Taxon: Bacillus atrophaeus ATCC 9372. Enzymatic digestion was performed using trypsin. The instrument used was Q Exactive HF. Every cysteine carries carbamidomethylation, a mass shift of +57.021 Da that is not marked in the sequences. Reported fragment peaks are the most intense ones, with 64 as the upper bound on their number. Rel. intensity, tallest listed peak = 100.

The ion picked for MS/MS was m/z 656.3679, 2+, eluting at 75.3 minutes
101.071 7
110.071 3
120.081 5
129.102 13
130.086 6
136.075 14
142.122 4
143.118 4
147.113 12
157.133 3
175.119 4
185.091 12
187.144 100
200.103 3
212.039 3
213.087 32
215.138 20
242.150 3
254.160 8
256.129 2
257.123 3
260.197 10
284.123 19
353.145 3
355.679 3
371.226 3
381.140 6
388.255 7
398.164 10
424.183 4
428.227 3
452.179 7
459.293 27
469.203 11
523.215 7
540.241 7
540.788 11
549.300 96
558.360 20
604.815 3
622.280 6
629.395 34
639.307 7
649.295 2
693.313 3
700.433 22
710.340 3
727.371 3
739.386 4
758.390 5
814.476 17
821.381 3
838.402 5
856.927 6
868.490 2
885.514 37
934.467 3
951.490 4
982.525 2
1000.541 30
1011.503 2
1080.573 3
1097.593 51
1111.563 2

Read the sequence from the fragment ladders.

The uncharged mass of the precursor at m/z 656.3679 (2+) is 1310.721 Da.

The y series is read from the C-terminus and starts from water plus a proton (19.018):
y1 147.113: +128.095 = K
y2 260.197: +113.084 = L/I
y3 388.255: +128.058 = Q
y4 459.293: +71.038 = A
y5 558.360: +99.067 = V
y6 629.395: +71.035 = A
y7 700.433: +71.038 = A
y8 814.476: +114.043 = N
y9 885.514: +71.038 = A
y10 1000.541: +115.027 = D
y11 1097.593: +97.052 = P
Subtracting the last y ion from MH+: 214.14 = perhaps L/I + T (order unknown)

Partial sequence: [214.14]PDANAAVAQLK. Mass does not tell L from I, so L stands for either.

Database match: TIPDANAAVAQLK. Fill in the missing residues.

- TI: calculated 214.132, observed 214.14
Peptide mass: 1310.719 Da (calculated).

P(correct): 99%
Assigned peaks: {"a2": 187.144, "y11^2": 549.300, "y11": 1097.593, "y9": 885.514, "y6": 629.395, "int. PD": 213.087, "y10": 1000.541, "y4": 459.293, "y7": 700.433, "b2": 215.138, "y5": 558.360, "int. PDA": 284.123, "y8": 814.476, "y1-H2O": 129.102, "int. PD-CO": 185.091, "y1": 147.113, "int. PDANA": 469.203, "y11-NH3^2": 540.788, "int. PDAN": 398.164, "y2": 260.197, "int. PDANAA": 540.241, "y3": 388.255, "immonium Q": 101.071, "y1-NH3": 130.086, "y11-NH3": 1080.573, "int. ANA": 257.123, "int. QL": 242.150, "int. AQ": 200.103, "y3-NH3": 371.226, "y10-H2O": 982.525, "y9-NH3": 868.490}